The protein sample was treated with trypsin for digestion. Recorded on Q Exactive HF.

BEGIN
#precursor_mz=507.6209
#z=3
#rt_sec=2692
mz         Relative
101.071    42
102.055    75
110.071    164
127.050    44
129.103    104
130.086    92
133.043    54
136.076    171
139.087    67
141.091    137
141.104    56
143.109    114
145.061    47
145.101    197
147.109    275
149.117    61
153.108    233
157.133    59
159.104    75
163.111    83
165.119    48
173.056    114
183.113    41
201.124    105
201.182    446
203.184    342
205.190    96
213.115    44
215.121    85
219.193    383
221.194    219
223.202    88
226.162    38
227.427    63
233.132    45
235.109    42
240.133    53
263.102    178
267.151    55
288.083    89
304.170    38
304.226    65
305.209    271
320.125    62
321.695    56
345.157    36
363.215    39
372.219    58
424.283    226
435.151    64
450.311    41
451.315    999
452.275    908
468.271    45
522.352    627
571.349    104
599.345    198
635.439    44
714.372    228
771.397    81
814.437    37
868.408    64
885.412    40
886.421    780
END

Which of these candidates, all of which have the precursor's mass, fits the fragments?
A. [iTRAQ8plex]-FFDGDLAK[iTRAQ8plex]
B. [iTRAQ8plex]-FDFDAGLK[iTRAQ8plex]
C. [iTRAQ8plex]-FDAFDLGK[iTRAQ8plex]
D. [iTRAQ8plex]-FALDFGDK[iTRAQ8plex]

Answer A: [iTRAQ8plex]-FFDGDLAK[iTRAQ8plex]. Ion types: b and y; matched: 9 for A, 4 for B, 3 for C and 3 for D.

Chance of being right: 99%
Ion assignments:
145.061: internal DG-CO
173.056: internal DG
226.162: y1++
263.102: internal FD
288.083: internal DGD
305.209: intact tag
424.283: a1
435.151: internal FDGD
451.315: y1
452.275: b1
522.352: y2
571.349: a2
599.345: b2
635.439: y3
714.372: b3
771.397: b4
868.408: b5-H2O
886.421: b5